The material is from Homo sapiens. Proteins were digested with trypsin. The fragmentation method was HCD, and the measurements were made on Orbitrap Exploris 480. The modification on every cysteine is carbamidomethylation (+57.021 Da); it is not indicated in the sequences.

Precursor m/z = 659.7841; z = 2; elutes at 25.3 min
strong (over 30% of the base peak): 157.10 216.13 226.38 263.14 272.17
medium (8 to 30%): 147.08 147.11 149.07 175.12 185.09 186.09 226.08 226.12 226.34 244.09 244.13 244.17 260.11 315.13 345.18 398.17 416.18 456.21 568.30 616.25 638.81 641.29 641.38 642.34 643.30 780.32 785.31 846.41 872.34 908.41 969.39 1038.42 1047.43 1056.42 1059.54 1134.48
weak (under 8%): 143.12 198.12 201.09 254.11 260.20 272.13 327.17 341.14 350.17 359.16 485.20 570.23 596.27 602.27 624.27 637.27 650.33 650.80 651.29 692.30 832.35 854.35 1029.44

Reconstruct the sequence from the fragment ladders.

Precursor m/z 659.7841 at 2+ works out to 1317.554 Da neutral mass.

y ladder, starting at 19.018 for water plus a proton, read from the C-terminus:
y2 263.14: +244.12 = tentatively F + P, or L/I + M, order unknown
y3 350.17: +87.03 = S
y5 602.27: +252.10 = tentatively D + H, order unknown
y7 832.35: +230.08 = tentatively E + T, order unknown
y9 1047.43: +215.08 = tentatively N + T, or Q + S, order unknown
y10 1134.48: +87.05 = S
From the final y ion to the full peptide (MH+): 184.08 = tentatively P + S, order unknown

The b ladder begins at 1.007 (a proton) and is read from the N-terminus:
b2 185.09: +184.08 = tentatively P + S, order unknown
b3 272.13: +87.04 = S
b4 359.16: +87.03 = S
b6 616.25: +257.09 = tentatively C(+57.02) + P, or E + Q, order unknown
b8 854.35: +238.10 = tentatively H + T, order unknown
b9 969.39: +115.04 = D
b10 1056.42: +87.03 = S
Last b ion to MH+ minus water: 244.13 = tentatively F + P, or L/I + M, order unknown

Between the cleavages of b 359.16 and y 832.35, by the precursor mass: 128.06 = Q
Between the cleavages of b 616.25 and y 832.35, by the precursor mass: 129.03 = E
Between the cleavages of b 616.25 and y 602.27, by the precursor mass: 101.05 = T
Between the cleavages of b 854.35 and y 602.27, by the precursor mass: 137.05 = H

Result: <184.08>SSQETHDS<244.12>, incomplete where a mass is shown.

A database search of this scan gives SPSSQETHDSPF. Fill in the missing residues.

Gap 184.08 -> SP (184.085)
Gap 244.12 -> PF (244.121)
Its calculated mass is 1317.547 Da, and the precursor gives 1317.554.

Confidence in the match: 0.99
Peaks accounted for: 157.10: a2, 185.09: b2, 244.13: a3, 254.11: b3-H2O, 263.14: y2, 272.13: b3, 341.14: b4-H2O, 350.17: y3, 359.16: b4, 485.20: b9++, 602.27: y5, 616.25: b6, 832.35: y7, 854.35: b8, 969.39: b9, 1029.44: y9-H2O, 1038.42: b10-H2O, 1047.43: y9, 1056.42: b10, 1134.48: y10